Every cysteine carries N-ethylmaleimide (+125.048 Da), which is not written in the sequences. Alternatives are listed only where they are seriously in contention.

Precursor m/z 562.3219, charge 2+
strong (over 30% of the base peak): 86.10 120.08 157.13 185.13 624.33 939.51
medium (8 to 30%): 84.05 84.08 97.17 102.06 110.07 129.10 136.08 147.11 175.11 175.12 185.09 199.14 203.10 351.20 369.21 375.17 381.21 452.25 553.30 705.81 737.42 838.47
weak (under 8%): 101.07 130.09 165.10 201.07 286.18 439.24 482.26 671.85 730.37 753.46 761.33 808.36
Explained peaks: 86.10: imm L/I, 157.13: a2, 939.51: y9, 185.13: b2, 624.33: y6, 120.08: imm F, 737.42: y7, 129.10: y1-H2O, 838.47: y8, 369.21: y7 2+, 84.08: imm K-NH3, 147.11: y1, 203.10: int. TT, 553.30: y5, 175.11: int. TT-CO, 185.09: int. TT-H2O, 381.21: y3, 286.18: b3, 130.09: y1-NH3, 482.26: y4
Putative peptide: AITTIAATSFK
Posterior probability: 0.99
Next best: none found
PTMs: none | Theoretical neutral mass: 1122.6285 Da | Error: +0.7 ppm | Intensity explained: 74% | Bonds covered: 8 of 10 | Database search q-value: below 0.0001 | Neutral mass: 1122.629 Da | Order taken from the database: A1-I2, S9-F10

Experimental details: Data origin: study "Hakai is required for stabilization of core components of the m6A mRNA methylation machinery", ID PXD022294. The sample material stems from Drosophila melanogaster. Cleavage enzyme: trypsin. Which instrument and fragmentation? Q Exactive Plus and HCD.